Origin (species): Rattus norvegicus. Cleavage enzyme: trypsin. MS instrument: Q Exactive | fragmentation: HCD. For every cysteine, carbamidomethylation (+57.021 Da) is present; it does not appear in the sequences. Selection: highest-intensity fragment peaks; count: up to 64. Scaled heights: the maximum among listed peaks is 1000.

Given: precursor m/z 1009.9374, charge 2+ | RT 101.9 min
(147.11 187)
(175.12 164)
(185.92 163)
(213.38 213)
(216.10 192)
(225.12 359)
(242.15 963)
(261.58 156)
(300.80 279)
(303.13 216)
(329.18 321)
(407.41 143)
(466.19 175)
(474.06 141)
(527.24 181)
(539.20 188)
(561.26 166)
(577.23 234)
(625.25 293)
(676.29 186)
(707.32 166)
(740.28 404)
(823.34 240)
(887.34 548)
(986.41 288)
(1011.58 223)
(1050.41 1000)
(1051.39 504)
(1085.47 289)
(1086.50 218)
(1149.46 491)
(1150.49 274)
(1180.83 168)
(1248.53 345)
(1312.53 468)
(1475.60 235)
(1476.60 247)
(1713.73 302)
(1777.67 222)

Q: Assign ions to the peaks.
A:
| m/z | ion |
|---|---|
| 147.11 | y1 |
| 625.25 | y5 |
| 740.28 | y6 |
| 887.34 | y7 |
| 1050.41 | y8 |
| 1149.46 | y9 |
| 1312.53 | y10 |
| 1475.60 | y11 |
| 242.15 | b2 |
| 329.18 | b3 |
| 823.34 | y7-CH4SO |
| 986.41 | y8-CH4SO |
| 1085.47 | y9-CH4SO |
| 1713.73 | y14-CH4SO |
| 225.12 | b2-NH3 |
| 527.24 | b5-NH3 |
| 216.10 | internal QS |
| 303.13 | internal STN |
| 466.19 | internal STNY |
| 1476.60 | y11 iso1 |

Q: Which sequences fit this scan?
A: {"LQSTNYYVYFDTDM(+15.99)DK": "99%"}